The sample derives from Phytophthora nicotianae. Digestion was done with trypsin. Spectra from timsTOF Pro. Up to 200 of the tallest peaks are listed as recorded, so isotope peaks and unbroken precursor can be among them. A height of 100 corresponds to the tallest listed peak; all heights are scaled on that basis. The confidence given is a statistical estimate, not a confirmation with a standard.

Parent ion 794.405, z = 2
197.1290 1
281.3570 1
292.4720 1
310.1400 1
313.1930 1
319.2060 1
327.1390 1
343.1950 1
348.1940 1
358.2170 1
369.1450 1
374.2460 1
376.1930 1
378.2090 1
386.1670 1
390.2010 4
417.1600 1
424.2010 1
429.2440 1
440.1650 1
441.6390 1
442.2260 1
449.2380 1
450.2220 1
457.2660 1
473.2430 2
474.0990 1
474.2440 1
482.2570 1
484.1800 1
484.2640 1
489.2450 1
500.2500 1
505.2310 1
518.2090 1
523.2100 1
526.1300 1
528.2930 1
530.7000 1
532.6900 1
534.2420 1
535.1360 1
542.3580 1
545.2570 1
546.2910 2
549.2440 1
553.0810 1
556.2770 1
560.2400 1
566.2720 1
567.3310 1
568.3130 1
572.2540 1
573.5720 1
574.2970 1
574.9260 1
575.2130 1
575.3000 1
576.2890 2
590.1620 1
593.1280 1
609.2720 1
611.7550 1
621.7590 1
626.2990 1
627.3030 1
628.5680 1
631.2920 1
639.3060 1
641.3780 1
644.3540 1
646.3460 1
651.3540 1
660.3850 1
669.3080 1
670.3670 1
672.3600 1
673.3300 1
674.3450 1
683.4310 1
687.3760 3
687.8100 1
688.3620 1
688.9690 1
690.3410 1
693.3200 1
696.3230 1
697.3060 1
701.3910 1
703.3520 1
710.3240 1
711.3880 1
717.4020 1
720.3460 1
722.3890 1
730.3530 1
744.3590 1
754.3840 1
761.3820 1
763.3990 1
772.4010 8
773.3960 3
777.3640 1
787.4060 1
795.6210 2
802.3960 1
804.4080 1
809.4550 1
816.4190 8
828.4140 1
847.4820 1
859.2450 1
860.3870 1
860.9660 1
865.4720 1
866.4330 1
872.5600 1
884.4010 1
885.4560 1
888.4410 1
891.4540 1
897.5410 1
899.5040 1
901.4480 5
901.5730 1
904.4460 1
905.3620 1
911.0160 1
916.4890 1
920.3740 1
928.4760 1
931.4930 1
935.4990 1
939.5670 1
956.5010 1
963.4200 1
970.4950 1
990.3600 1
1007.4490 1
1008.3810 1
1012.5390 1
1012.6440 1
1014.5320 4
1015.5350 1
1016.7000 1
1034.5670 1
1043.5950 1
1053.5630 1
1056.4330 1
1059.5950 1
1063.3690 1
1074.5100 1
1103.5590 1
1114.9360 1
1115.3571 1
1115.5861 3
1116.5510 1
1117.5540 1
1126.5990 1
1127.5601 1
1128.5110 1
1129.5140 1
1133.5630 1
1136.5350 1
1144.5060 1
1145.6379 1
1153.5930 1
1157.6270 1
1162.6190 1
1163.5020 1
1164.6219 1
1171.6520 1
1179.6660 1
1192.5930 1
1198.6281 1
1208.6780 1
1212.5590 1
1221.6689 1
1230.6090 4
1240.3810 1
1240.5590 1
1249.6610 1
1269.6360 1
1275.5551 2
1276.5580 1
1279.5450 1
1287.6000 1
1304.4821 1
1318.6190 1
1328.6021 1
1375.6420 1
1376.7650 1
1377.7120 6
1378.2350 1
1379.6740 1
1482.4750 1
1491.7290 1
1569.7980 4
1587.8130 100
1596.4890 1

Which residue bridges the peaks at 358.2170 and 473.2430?
Between the peaks lies a gap of 115.0260, matching aspartate (D), for which the residue mass is 115.0269.

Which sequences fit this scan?
PIFDTLEPVWNEK
P(correct): 99%

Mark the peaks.
y3	390.2010
y6	772.4010
y7	901.4480
y8	1014.5320
y9	1115.5861
y10	1230.6090
b3	358.2170
b4	473.2430
b5	574.2970
b6	687.3760
b7	816.4190
b9	1012.5390
b10	1198.6281
y7-H2O²⁺	442.2260
b5-H2O	556.2770
parent	1587.8130
int PVWNE	626.2990
b4 M+1	474.2440
b5 M+1	575.3000
int PVWNE M+1	627.3030
y8 M+1	1015.5350